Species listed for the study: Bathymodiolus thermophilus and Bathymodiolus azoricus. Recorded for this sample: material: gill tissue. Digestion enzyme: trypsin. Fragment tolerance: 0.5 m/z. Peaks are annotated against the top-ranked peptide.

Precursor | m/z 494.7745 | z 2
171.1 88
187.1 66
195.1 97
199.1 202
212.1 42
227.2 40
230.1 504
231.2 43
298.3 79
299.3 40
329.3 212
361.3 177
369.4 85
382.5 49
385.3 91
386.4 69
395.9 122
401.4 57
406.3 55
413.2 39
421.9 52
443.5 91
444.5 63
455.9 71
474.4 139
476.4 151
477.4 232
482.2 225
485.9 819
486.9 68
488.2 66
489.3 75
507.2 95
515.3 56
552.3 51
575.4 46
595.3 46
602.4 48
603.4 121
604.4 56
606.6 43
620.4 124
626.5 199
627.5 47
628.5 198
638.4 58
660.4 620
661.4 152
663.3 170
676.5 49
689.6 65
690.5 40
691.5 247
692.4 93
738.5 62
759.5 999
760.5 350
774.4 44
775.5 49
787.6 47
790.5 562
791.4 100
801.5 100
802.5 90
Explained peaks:
  361.3 y(3) +SVR
  474.4 y(4) +L
  603.4 y(5) +E
  660.4 y(6) +G
  759.5 y(7) +V
  230.1 b(2) +TQ
  329.3 b(3) +V
  515.3 b(5) +GE
  628.5 b(6) +L
  212.1 b(2)-H2O
  485.9 prec-H2O++
  604.4 y(5) iso1
  661.4 y(6) iso1
  760.5 y(7) iso1
Putative peptide: TQVGELSVR (very high, 99%)
Mods: none
Molecular formula: C41H73N13O15
Intensity explained: 48%
Backbone bonds with an ion: 5 of 8
Stretches of unproven order: T1-Q2, S7-R9